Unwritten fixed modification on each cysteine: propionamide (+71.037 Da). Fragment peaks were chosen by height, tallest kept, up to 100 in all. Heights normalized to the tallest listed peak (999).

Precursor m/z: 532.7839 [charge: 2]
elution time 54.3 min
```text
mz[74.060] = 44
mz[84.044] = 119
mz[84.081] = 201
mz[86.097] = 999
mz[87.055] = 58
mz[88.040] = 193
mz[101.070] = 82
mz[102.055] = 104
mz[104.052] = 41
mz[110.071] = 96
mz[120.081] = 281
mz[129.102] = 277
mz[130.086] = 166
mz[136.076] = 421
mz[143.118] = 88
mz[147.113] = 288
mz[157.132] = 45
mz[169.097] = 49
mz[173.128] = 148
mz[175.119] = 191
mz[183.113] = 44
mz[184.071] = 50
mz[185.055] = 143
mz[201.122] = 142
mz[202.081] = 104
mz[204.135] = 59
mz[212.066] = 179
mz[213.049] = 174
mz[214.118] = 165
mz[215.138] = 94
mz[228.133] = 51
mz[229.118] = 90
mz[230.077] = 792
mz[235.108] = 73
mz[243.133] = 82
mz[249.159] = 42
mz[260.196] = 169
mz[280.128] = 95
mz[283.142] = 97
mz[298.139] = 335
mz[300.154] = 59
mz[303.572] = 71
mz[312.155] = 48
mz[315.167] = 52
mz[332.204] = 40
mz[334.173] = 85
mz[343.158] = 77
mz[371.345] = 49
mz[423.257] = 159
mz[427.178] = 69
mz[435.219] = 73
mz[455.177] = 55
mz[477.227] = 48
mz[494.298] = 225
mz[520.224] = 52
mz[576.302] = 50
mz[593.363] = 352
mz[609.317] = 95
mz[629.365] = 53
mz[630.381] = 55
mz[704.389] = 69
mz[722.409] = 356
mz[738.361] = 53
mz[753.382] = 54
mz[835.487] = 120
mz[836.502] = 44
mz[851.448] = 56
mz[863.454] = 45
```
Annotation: y1 +K at 147.113, y2 +L at 260.196, y3 +Y at 423.257, y4 +A at 494.298, y5 +V at 593.363, y6 +E at 722.409, y7 +I at 835.487, b2 +DN at 230.077, b3 +I at 343.158, y1-H2O at 129.102, y1-NH3 at 130.086, y6-H2O at 704.389, b2-H2O at 212.066, b2-NH3 at 213.049, b4-NH3 at 455.177, a1 at 88.040, a2 at 202.081, a3 at 315.167, internal EV-CO at 201.122, internal IE-CO at 215.138, internal NI at 228.133, internal EV at 229.118, internal AY at 235.108, internal IE at 243.133, internal EVA at 300.154, internal VAY at 334.173, immonium E-H2O at 84.044, immonium K-NH3 at 84.081, immonium L/I at 86.097, immonium N at 87.055, immonium E at 102.055, immonium Y at 136.076
Likeliest peptide: DNIEVAYLK
Assignment confidence: 0.99
Mods: none | Molecular formula: C48H77N11O16 | Intensity explained: 68% | Backbone bonds with an ion: 7 of 8 | Organism: Bos taurus | Precursor neutral mass: 1063.553 Da

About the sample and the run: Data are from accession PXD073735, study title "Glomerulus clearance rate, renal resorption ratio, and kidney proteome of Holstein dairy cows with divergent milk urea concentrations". Taxon: Bos taurus. The sample: strain: German Holstein; material: kidney cortex and medulla; medium: total mixed ration, 15% crude protein. Cleavage enzyme: trypsin. These spectra were measured on Q Exactive HF.